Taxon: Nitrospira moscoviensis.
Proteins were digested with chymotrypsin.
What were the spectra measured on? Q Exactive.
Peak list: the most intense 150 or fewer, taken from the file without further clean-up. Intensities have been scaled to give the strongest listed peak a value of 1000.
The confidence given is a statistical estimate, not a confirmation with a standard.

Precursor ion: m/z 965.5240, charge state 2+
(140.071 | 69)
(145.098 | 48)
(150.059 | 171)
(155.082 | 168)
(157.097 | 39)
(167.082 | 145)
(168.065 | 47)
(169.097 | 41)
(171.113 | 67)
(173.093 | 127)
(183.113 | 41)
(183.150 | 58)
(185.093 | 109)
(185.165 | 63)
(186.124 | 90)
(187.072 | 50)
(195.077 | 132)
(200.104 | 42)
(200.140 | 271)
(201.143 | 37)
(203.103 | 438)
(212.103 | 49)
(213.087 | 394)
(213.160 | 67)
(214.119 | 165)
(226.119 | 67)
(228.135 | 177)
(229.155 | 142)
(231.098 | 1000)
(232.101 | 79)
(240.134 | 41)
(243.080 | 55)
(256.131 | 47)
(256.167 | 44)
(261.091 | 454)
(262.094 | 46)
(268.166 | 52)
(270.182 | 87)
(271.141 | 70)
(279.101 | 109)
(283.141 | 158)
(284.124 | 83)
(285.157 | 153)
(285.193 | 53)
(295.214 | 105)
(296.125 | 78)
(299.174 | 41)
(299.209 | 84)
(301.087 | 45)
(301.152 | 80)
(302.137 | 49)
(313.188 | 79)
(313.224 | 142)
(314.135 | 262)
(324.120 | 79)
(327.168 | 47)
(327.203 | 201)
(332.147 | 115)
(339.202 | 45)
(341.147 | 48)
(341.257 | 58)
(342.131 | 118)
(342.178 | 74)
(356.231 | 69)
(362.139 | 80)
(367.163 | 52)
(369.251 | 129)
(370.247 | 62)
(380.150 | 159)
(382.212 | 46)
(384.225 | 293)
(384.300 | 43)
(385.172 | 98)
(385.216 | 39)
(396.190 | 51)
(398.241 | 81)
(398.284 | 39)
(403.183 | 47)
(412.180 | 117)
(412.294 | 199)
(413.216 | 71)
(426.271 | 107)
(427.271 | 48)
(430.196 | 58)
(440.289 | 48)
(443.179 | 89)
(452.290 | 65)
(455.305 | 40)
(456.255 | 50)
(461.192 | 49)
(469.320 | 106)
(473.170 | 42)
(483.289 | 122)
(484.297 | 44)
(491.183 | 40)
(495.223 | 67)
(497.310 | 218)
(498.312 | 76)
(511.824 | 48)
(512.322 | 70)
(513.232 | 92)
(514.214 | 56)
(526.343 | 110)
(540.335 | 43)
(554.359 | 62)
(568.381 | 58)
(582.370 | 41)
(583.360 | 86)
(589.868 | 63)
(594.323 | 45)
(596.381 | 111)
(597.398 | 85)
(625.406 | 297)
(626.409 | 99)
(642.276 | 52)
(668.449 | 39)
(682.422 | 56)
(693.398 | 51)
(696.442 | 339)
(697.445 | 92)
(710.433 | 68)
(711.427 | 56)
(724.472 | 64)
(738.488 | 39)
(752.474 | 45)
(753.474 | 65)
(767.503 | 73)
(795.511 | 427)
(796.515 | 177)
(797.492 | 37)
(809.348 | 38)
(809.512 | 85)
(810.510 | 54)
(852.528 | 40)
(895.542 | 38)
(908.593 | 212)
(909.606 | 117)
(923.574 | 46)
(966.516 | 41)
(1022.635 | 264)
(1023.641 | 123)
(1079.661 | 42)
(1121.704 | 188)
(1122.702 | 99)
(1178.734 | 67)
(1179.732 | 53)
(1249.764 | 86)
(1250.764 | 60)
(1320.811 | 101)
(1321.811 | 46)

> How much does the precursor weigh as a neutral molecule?
The calculation (m/z − 1.00728) × 2 returns 1929.033 Da.

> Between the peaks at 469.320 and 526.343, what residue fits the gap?
The residue matching the gap of 57.023 is glycine (G), residue mass 57.021.

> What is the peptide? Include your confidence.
{"AKIVGGVAVINVGAATETEM": "99%"}

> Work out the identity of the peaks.
  261.091 y2-H2O
  795.511 b9
  696.442 b8
  625.406 b7
  384.225 int. INVG
  200.140 b2
  1022.635 b11
  314.135 int. TET-H2O
  908.593 b10
  327.203 int. VIN
  412.294 b4
  1121.704 b12
  796.515 b9 iso1
  228.135 int. GVA
  150.059 y1
  214.119 int. VGG
  380.150 y3
  285.157 int. GGVA
  313.224 b3
  1023.641 b11 iso1
  332.147 int. TET
  526.343 b6
  279.101 y2
  426.271 int. VINV
  469.320 b5
  295.214 b3-H2O
  1320.811 b15
  626.409 b7 iso1
  1122.702 b12 iso1
  697.445 b8 iso1
  270.182 int. IVG
  1249.764 b14
  284.124 int. ATE-H2O
  398.241 int. AVIN
  362.139 y3-H2O
  301.152 int. GAAT
  313.188 int. VGGV
  342.178 int. NVGA
  271.141 int. NVG
  1178.734 b13
  452.290 b5-NH3
  589.868 b13 2+
  1250.764 b14 iso1
  341.257 int. KIV
  711.427 b16 2+
  1179.732 b13 iso1
  461.192 int. TETE
  302.137 int. ATE
  511.824 b11 2+
  427.271 int. VINV iso1
  403.183 int. ATET
  1321.811 b15 iso1
  262.094 y2-H2O iso1
  384.300 a4
  200.104 int. GAA
  299.174 int. VGAA
  183.113 b2-NH3
  491.183 y4-H2O
  668.449 a8
  809.348 y8
  201.143 b2 iso1

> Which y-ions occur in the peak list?
y1, y2, y3 and y8.